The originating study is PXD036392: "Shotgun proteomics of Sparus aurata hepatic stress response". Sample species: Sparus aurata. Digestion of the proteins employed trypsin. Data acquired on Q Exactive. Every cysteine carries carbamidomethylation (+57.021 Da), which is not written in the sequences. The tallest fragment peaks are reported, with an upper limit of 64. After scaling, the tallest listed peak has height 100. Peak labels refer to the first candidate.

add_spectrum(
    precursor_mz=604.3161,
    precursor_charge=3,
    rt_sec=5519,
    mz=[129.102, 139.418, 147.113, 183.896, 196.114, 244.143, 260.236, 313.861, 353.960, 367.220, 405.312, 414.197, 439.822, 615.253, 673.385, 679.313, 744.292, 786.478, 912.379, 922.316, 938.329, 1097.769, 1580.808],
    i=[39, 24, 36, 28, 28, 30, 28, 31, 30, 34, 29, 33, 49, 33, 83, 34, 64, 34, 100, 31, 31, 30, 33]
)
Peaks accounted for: y1 = 147.113, y7 = 673.385, y8 = 786.478, b5 = 615.253, b6 = 744.292, b8 = 912.379, y1-H2O = 129.102
Proposed sequence: THDFNEPALIGGDIAIK
Probability: 90%
Modified residues: none
Intensity explained: 44%
Protein's organism: Sparus aurata
Precursor neutral mass: 1809.926 Da